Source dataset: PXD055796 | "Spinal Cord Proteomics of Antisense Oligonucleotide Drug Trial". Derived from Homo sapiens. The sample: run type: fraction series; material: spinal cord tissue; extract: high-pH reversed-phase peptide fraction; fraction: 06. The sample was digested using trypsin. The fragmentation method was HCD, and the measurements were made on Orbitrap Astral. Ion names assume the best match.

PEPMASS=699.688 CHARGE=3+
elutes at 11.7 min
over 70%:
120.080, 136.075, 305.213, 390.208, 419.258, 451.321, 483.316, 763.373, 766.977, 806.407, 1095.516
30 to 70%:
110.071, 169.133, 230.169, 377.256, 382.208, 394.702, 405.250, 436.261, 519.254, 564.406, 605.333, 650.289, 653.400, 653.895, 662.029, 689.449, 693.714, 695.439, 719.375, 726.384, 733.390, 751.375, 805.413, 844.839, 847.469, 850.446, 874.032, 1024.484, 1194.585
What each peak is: 390.208 -> y3, 519.254 -> y4, 650.289 -> y5, 763.373 -> y6, 1024.484 -> y8, 1095.516 -> y9, 1194.585 -> y10, 419.258 -> b1, 605.333 -> b2, 719.375 -> b3, 806.407 -> b4, 382.208 -> PVAN internal, 120.080 -> immonium F, 305.213 -> intact tag
Best match: (tmtpro)-NWNSPVANFIMESQR, probability 99%
Elemental formula: C86[13C]7H142N24[15N]2O27S
Calculated monoisotopic mass: 2096.0434 Da
Matched intensity: 41%
Cleavages seen: 11 of 14
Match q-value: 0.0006
Source protein: Aspartate--tRNA ligase, mitochondrial (DARS2, Q6PI48)
Order not shown by the fragments: N8-F9, S13-R15